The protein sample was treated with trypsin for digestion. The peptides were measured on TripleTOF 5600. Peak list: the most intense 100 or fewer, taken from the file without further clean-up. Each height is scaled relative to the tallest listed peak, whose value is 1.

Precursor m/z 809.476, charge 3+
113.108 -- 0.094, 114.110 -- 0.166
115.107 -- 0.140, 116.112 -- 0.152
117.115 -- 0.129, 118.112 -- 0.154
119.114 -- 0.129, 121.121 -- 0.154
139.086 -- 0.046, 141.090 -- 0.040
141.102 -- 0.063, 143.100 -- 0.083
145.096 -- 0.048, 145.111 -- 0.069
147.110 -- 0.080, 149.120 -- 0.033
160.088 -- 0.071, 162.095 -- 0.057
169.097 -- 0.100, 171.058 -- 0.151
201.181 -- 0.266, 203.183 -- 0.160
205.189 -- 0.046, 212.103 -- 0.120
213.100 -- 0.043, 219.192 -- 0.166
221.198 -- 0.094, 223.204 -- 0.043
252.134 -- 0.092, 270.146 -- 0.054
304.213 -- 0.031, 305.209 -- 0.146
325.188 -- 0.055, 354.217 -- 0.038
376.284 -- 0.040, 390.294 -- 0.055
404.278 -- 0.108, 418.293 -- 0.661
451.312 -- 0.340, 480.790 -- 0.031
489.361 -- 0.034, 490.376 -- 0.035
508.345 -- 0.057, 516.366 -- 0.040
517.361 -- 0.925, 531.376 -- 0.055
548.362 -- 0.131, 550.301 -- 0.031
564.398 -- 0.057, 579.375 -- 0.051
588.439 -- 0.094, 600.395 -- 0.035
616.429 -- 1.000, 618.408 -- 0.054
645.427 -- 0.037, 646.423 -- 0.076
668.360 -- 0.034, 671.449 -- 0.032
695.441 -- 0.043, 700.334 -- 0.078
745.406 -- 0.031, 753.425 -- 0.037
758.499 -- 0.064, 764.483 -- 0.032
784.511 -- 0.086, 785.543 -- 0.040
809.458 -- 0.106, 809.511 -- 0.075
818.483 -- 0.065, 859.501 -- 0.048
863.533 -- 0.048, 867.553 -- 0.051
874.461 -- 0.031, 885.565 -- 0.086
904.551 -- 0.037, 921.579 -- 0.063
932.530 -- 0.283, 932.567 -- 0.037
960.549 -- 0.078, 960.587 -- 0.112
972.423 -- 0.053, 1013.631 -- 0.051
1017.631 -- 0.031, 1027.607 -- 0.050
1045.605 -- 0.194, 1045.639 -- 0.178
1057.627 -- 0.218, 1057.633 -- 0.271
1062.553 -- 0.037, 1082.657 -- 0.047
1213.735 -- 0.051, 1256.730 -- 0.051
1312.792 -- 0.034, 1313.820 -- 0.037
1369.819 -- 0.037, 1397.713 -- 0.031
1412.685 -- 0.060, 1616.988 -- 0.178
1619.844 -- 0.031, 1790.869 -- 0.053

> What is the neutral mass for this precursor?
The value is 2425.406 Da, the product of (m/z − 1.00728) and 3.

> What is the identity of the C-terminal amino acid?
Lysine (K).

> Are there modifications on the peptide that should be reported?
Yes, this peptide carries an iTRAQ 8-plex tag on the N-terminus and an iTRAQ 8-plex tag on K19.

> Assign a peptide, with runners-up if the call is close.
(itraq8)-ILSAENIPNLPPGGGLAGK(itraq8)
Match confidence: 0.99

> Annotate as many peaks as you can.
418.293 = b1+, 451.312 = y1+, 932.530 = b6+, 1057.633 = y9+, 1045.605 = b7+, 114.110 = tag reporter, 118.112 = tag reporter, 121.121 = tag reporter, 116.112 = tag reporter, 305.209 = whole tag, 115.107 = tag reporter, 119.114 = tag reporter, 117.115 = tag reporter, 212.103 = internal PGG, 960.587 = y8+, 113.108 = tag reporter, 252.134 = internal PPG, 818.483 = b5+, 508.345 = y2+, 531.376 = b2+, 390.294 = a1+, 325.188 = internal NIP, 618.408 = b3+, 579.375 = y3+, 1256.730 = b9+, 1027.607 = b7-H2O+, 863.533 = y7+, 1369.819 = b10+, 600.395 = b3-H2O+, 671.449 = b4-H2O+, 480.790 = y8++